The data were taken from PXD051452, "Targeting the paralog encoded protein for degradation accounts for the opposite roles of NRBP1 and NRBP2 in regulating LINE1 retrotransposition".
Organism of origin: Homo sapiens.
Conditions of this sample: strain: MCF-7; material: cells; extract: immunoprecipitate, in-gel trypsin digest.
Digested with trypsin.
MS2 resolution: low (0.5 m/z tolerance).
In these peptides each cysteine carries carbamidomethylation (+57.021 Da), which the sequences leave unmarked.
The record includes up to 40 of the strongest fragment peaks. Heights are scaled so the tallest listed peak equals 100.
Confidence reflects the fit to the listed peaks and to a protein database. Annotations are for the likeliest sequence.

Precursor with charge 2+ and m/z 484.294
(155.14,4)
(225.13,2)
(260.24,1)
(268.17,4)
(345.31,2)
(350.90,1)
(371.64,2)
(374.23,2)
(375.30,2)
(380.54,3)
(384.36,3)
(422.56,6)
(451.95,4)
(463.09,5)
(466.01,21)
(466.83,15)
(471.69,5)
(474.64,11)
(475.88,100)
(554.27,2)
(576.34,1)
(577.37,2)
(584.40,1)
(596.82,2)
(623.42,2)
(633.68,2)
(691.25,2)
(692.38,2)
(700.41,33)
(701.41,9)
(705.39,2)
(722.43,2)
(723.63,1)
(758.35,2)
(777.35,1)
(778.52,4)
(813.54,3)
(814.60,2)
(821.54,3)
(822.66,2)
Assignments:
155.14: b1
268.17: b2
345.31: y3
623.42: b5
700.41: y6
701.41: y6 iso1
705.39: b6-NH3
722.43: b6
723.63: b6 iso1
813.54: y7
814.60: y7 iso1
821.54: b7
822.66: b7 iso1
Putative IDs:
1) [+26.0157]-KLPEEVVK 0.70